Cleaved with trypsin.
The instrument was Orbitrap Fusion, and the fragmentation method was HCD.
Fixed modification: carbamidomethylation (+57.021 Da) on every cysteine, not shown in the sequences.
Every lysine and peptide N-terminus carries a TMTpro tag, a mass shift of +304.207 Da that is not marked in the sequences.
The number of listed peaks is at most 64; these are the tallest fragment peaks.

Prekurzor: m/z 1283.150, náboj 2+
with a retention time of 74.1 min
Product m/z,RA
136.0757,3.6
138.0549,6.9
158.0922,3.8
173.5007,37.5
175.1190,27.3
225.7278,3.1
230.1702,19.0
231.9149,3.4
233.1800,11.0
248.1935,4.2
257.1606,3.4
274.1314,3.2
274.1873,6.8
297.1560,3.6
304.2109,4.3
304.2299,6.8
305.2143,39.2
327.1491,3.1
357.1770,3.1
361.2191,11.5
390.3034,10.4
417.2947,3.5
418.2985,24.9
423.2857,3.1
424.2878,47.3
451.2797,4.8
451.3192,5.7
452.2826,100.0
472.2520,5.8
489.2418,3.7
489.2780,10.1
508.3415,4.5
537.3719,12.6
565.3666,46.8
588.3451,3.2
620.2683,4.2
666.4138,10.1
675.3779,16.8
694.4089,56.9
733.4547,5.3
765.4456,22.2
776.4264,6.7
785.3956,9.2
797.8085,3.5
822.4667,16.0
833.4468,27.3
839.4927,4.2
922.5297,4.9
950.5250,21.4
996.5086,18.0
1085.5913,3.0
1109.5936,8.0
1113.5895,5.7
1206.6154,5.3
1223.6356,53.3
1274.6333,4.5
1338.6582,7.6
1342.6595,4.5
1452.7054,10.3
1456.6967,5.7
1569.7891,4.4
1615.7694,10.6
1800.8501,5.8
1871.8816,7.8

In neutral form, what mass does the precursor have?
The expression (m/z − 1.00728) × 2 evaluates to 2564.285 Da.

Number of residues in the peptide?
It has 20 residues.

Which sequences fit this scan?
FIEAGQYNDNLYGTSVQSVR
Certainty: 99%

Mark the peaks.
y1 = 175.1190, y2 = 274.1873, y3 = 361.2191, y4 = 489.2780, y5 = 588.3451, y6 = 675.3779, y7 = 776.4264, y8 = 833.4468, y9 = 996.5086, y10 = 1109.5936, y11 = 1223.6356, y12 = 1338.6582, y13 = 1452.7054, y14 = 1615.7694, y16 = 1800.8501, y17 = 1871.8816, b1 = 452.2826, b2 = 565.3666, b3 = 694.4089, b4 = 765.4456, b5 = 822.4667, b6 = 950.5250, b7 = 1113.5895, b9 = 1342.6595, b10 = 1456.6967, b11 = 1569.7891, y1-NH3 = 158.0922, y2-NH3 = 257.1606, y4-NH3 = 472.2520, y11-NH3 = 1206.6154, a1 = 424.2878, a2 = 537.3719, a3 = 666.4138, a6 = 922.5297, a7 = 1085.5913, prec-NH3^2+ = 1274.6333, immonium Y = 136.0757, tag ion = 305.2143

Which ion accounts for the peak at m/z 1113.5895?
mz=1113.5895; ion=b7; description=the first 7 residues (FIEAGQY), charge 1+

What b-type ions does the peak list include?
b1, b2, b3, b4, b5, b6, b7, b9, b10 and b11.